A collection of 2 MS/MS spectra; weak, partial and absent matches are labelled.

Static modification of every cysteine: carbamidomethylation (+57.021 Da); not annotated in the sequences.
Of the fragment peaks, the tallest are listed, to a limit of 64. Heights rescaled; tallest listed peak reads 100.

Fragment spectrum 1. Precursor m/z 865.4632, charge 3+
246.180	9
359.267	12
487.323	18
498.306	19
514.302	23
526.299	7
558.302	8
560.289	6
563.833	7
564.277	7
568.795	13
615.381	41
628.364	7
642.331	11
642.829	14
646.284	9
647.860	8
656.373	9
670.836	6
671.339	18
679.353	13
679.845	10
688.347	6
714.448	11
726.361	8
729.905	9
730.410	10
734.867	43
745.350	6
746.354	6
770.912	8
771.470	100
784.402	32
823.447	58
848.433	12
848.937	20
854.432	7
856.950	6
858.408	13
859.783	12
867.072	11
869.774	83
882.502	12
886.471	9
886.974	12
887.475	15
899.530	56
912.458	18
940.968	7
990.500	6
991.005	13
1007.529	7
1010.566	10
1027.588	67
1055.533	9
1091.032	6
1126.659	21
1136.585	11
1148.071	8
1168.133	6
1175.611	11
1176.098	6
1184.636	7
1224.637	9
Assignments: 246.180 y2 | 359.267 y3 | 487.323 y4 | 615.381 y5 | 714.448 y6 | 771.470 y7 | 899.530 y8 | 1027.588 y9 | 514.302 y9++ | 1126.659 y10 | 563.833 y10++ | 656.373 y12++ | 729.905 y13++ | 886.471 y16++ | 498.306 b4 | 823.447 b7 | 1007.529 b9 | 1136.585 b10 | 568.795 b10++ | 642.331 b11++ | 670.836 b12++ | 734.867 b13++ | 784.402 b14++ | 848.433 b15++ | 912.458 b16++ | 940.968 b17++ | 990.500 b18++ | 1224.637 b22++ | 882.502 y8-NH3 | 1010.566 y9-NH3 | 647.860 y12-NH3++ | 726.361 b13-NH3++ | 859.783 prec-NH3+++ | 646.284 internal-PSEFGQ | 642.829 b11++ isotope | 730.410 y13++ isotope | 848.937 b15++ isotope | 886.974 y16++ isotope | 887.475 y16++ 2nd isotope | 991.005 b18++ isotope
Putative IDs:
1. VELRPPMPSEFGQVQQGVQQIVK, 75%
Precursor neutral mass: 2593.368 Da

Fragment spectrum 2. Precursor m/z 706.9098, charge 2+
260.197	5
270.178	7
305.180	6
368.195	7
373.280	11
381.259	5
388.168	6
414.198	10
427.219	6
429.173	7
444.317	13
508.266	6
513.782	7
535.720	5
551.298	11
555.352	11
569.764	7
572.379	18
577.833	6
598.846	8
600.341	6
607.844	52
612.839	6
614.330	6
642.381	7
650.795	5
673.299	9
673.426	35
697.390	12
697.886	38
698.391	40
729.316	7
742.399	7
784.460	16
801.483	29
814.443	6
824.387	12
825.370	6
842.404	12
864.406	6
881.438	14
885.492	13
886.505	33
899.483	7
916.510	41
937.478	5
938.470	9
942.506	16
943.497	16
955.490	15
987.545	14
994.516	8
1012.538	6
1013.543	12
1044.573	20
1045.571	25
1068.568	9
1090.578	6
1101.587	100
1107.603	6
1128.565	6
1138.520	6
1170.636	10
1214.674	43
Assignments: 260.197 y2 | 373.280 y3 | 444.317 y4 | 572.379 y5 | 673.426 y6 | 801.483 y7 | 916.510 y8 | 987.545 y9 | 1044.573 y10 | 1101.587 y11 | 551.298 y11++ | 1214.674 y12 | 607.844 y12++ | 555.352 y5-NH3 | 784.460 y7-NH3 | 899.483 y8-NH3 | 513.782 y10-H2O++ | 698.391 prec-NH3++ | 1045.571 y10 isotope
Putative IDs:
1. VVLGGADQTQALLK, 75%
Precursor neutral mass: 1411.805 Da

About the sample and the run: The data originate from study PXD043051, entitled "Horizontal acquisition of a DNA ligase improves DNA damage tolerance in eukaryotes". The material is from Adineta vaga. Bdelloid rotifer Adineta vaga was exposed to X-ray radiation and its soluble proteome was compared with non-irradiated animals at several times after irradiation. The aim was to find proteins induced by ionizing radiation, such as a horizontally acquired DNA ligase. Recorded for this sample: material: whole animal soluble protein extract. Proteolysis was carried out with trypsin. Instrument: timsTOF Pro.